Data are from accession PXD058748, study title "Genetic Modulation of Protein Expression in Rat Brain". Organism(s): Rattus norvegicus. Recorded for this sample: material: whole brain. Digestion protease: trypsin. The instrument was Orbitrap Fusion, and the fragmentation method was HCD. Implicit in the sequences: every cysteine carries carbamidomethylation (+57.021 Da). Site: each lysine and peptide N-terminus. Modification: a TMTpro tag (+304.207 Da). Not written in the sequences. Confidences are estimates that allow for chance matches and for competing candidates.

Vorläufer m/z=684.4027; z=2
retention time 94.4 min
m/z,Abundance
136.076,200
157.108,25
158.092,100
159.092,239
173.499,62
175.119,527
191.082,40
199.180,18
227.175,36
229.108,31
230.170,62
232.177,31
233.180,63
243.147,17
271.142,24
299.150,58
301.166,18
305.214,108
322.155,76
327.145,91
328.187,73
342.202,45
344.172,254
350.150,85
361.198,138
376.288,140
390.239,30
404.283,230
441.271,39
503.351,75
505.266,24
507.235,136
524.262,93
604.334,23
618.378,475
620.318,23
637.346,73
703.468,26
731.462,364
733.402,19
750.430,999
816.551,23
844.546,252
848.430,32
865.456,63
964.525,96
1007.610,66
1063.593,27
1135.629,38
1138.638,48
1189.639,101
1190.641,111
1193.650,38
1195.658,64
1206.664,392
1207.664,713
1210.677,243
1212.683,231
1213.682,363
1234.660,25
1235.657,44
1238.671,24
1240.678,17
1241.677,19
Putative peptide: VVDLLYWR [99%]
PTMs: only the fixed ones; Share of listed intensity explained: 63%; Cleavages seen: 7 of 7; Source protein: Reticulon-4 (Rtn4, Q9JK11); Residues: 976-983; Precursor neutral mass: 1366.791 Da
Explained peaks:
750.430 → y5
175.119 → y1
618.378 → b3
731.462 → b4
344.172 → y2-17
844.546 → b5
159.092 → Imm-W
404.283 → b1
136.076 → Imm-Y
376.288 → a1
361.198 → y2
507.235 → y3-17
305.214 → whole tag
158.092 → y1-17
964.525 → y7
524.262 → y3
350.150 → internal-YW
322.155 → internal-YW-28
503.351 → b2
637.346 → y4
328.187 → internal-VDL
1007.610 → b6
865.456 → y6
342.202 → internal-DLL
441.271 → internal-VDLL
227.175 → internal-LL
848.430 → y6-17
390.239 → internal-LLY
703.468 → a4
157.108 → y1-18
505.266 → internal-DLLY
816.551 → a5
620.318 → y4-17
733.402 → y5-17
199.180 → internal-LL-28